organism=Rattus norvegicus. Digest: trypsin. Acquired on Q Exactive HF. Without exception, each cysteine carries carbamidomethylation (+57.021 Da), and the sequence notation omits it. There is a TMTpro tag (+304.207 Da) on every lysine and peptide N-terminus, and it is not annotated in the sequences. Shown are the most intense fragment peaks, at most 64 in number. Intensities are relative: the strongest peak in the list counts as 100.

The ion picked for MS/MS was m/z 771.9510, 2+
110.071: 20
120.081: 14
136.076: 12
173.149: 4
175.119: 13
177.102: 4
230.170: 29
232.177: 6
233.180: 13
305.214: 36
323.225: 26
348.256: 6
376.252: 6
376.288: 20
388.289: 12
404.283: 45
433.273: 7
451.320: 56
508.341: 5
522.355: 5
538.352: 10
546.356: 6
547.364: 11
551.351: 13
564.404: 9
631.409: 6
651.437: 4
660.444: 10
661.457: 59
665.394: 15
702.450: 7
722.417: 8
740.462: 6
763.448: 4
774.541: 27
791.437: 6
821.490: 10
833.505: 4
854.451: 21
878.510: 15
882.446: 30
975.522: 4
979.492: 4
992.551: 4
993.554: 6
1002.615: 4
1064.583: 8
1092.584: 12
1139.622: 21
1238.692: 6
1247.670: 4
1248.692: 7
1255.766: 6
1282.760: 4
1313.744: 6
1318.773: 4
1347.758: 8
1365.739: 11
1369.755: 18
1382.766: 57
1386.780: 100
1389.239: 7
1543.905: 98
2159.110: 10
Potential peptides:
1) VFNGCPLK	0.99
Mods: only the fixed ones | Chemical formula: C58[13C]14H117N13[15N]4O17S | Calculated mass: 1541.8885 Da | Intensity explained: 39% | Bonds covered: 7 of 7 | Protein match: Mitogen-activated protein kinase kinase kinase kinase 3 (Map4k3, Q924I2) | Protein positions: 530-537 | Taxon: Rattus norvegicus | Precursor neutral mass: 1541.887 Da
Peak annotations: 120.08 = imm. F; 305.21 = tag ion; 376.29 = a(1)+; 404.28 = b(1)+; 451.32 = y(1)+; 551.35 = b(2)+; 564.40 = y(2)+; 661.46 = y(3)+; 665.39 = b(3)+; 722.42 = b(4)+; 821.49 = y(4)+; 854.45 = a(5)+; 878.51 = y(5)+; 882.45 = b(5)+; 975.52 = y(6)-NH3+; 979.49 = b(6)+; 992.55 = y(6)+; 1064.58 = a(7)+; 1092.58 = b(7)+; 1139.62 = y(7)+